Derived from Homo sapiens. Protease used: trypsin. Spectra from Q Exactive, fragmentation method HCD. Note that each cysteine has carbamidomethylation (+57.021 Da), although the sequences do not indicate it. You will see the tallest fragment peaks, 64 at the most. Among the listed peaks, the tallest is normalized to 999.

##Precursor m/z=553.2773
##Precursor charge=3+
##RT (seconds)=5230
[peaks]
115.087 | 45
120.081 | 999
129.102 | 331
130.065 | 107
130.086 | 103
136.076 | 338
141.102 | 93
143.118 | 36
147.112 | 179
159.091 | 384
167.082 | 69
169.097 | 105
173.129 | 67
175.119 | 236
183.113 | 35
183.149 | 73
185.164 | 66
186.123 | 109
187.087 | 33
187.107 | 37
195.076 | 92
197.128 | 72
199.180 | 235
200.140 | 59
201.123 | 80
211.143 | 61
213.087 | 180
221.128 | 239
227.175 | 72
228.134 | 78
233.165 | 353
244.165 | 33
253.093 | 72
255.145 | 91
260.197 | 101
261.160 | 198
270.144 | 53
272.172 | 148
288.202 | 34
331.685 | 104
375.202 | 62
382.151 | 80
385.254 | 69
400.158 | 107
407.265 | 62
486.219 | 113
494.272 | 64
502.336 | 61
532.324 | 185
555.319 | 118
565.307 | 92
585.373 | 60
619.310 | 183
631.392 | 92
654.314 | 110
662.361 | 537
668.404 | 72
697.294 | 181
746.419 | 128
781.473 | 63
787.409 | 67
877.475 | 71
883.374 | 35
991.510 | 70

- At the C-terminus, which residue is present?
  Arginine [R].

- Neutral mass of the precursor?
  1656.810 Da, where the mass equals 3 times (m/z − 1.00728).

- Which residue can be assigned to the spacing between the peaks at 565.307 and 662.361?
  It works out to 97.054, which fits proline (P) (residue mass 97.053).

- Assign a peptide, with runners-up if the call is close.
  1. HDFPAEWIPATFAR 0.99

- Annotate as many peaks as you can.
  175.12  y1
494.27  y4
565.31  y5
662.36  y6
331.69  y6²⁺
253.09  b2
400.16  b3
697.29  b6
883.37  b7
382.15  b3-H2O
270.14  int PAT
120.08  imm(F)
159.09  imm(W)

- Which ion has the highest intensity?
  At m/z 120.081: imm(F), corresponding to the immonium ion of phenylalanine.

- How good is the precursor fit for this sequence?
  Calculation gives m/z 553.2756, hence an error of +3.1 ppm.